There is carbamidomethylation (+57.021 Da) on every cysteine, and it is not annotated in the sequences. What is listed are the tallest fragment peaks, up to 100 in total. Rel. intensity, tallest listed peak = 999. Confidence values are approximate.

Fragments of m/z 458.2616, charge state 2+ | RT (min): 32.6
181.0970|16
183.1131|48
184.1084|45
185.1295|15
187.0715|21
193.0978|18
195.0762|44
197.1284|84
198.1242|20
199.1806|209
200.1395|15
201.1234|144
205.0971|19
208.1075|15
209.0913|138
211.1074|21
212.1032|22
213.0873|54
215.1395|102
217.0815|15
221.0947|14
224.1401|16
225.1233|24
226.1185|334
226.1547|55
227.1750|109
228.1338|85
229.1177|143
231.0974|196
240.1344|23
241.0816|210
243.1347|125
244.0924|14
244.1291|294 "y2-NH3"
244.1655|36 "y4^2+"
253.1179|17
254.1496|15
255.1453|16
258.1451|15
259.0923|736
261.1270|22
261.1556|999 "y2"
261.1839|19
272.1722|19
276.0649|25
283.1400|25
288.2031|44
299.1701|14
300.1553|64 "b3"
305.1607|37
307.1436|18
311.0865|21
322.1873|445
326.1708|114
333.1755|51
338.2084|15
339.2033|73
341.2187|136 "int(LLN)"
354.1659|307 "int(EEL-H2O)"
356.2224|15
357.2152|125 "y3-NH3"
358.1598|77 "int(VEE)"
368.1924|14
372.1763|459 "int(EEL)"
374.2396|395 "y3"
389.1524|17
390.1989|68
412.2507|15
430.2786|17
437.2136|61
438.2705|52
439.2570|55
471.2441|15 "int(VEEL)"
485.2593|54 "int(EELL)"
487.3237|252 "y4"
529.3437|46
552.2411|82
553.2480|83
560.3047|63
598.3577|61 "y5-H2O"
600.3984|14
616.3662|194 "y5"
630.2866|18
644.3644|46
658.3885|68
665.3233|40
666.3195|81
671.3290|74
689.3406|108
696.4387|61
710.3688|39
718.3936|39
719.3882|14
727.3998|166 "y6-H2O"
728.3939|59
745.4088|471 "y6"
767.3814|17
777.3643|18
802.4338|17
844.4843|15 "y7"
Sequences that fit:
1) AVEELLNK (0.99)
Chemical formula: C40H70N10O14; Calculated monoisotopic mass: 914.5073 Da; Precursor mass error: +1.5 ppm; Species: Leishmania mexicana; Measured neutral mass: 914.509 Da

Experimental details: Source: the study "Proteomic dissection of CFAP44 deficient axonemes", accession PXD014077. This sample is of Leishmania mexicana MHOM/GT/2001/U1103 origin. Conditions of this sample: strain: MHOM/GT/2001/U1103 Cas9 T7; material: flagellar skeletons (axonemes) of promastigotes; genotype: parental (Cas9 T7); extract: detergent- and salt-insoluble flagellar skeleton fraction. Cleavage enzyme: trypsin. Precursors were fragmented using HCD; instrument: Q Exactive.